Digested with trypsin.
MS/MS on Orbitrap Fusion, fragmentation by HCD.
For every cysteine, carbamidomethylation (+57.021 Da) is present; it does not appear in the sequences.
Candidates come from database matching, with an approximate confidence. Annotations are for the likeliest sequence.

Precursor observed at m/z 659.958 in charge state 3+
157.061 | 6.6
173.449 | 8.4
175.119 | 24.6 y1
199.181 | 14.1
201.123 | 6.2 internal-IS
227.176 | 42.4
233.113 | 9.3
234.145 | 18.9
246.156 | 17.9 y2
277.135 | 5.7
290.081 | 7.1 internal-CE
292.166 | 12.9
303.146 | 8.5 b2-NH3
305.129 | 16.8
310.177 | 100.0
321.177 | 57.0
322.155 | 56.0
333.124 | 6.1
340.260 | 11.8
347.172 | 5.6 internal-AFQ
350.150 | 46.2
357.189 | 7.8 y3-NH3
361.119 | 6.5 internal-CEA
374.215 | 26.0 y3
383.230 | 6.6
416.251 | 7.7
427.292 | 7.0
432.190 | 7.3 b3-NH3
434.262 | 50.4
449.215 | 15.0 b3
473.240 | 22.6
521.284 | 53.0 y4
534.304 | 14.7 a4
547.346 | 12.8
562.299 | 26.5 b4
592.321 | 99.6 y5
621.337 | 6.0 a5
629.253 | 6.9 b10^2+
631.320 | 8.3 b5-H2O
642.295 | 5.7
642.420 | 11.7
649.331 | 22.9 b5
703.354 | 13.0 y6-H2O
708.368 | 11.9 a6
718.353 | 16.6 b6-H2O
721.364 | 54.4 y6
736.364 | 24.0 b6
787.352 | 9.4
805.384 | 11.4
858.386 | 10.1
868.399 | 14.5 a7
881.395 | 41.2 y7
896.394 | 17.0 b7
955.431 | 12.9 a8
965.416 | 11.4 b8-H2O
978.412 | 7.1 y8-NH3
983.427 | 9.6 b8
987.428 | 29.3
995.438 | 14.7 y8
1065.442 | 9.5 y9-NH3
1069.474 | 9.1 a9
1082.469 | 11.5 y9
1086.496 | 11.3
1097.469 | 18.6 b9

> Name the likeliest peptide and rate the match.
1) YREISSCSNCEAFQAR | very high, 99%
Probable second peptide in the scan: KDEDVAEAEVVD, charge 2, m/z 659.80; its peaks: y2 233.113, b7 787.352, b8 858.386, b9 987.428, b10 1086.496